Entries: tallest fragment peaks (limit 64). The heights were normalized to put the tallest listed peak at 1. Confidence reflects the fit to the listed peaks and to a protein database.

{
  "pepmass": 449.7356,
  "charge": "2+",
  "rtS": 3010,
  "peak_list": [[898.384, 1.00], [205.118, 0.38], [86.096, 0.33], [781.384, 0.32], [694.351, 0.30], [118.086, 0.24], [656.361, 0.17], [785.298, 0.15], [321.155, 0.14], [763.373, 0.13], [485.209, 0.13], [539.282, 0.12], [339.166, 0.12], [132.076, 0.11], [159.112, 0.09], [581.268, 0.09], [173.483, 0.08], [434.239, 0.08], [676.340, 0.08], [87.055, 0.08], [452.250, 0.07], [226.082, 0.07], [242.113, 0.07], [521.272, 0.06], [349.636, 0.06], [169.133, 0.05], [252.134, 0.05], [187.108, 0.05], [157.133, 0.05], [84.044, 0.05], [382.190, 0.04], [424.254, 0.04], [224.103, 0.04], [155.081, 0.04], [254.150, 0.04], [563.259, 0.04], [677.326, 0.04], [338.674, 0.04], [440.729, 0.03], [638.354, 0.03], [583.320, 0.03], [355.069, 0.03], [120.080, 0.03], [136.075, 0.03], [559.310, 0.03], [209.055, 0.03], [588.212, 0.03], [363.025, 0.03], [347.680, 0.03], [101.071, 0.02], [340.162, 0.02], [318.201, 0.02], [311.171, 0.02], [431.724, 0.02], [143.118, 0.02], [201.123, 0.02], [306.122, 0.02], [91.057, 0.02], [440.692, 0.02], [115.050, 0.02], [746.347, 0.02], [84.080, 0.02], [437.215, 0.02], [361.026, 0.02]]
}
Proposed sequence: NQPPGSLSV (firm, 99%)
Chemical formula: C38H63N11O14; Monoisotopic mass: 897.4556 Da; Intensity explained: 54%; Backbone bonds with an ion: 6 of 8; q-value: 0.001; Protein match: Zinc finger MIZ domain-containing protein 1 (ZMIZ1, Q9ULJ6); Precursor neutral mass: 897.457 Da; Residues the ladder does not order: N1-Q2, G5-S6
Identified fragments:
84.04	immonium Q-NH3
86.10	immonium L/I
87.06	a1
101.07	immonium Q
118.09	y1
155.08	internal-PG
187.11	y2-H2O
201.12	internal-SL
205.12	y2
224.10	internal-PGS-H2O
226.08	b2-NH3
242.11	internal-PGS
252.13	internal-PPG
318.20	y3
339.17	internal-PPGS
340.16	b3
437.22	b4
440.73	prec-H2O^2
452.25	internal-PPGSL
539.28	internal-PPGSLS
559.31	y6
563.26	b6-H2O
581.27	b6
638.35	y7-H2O
656.36	y7
676.34	b7-H2O
677.33	b7-NH3
694.35	b7
763.37	b8-H2O
781.38	b8

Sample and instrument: This one is from Homo sapiens. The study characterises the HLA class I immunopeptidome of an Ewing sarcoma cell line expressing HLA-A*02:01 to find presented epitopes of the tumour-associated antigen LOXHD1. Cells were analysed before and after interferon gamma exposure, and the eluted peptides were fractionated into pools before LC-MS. HLA-I complexes from SK-N-MC/HLA-A*02:01 cells were immunoprecipitated (bb7.2 then w6/32) and acid-eluted. Peptides were fractionated on monolithic C18 RP-HPLC into pools, then analysed label-free on an Orbitrap Fusion. Conditions of this sample: run type: fraction series; strain: SK-N-MC expressing HLA-A*02:01; material: cells; health: Ewing sarcoma; treatment: untreated; extract: HLA class I peptides (bb7.2 immunoprecipitation); fraction: 3. Protease digestion: not performed. Instrument of acquisition: Orbitrap Fusion.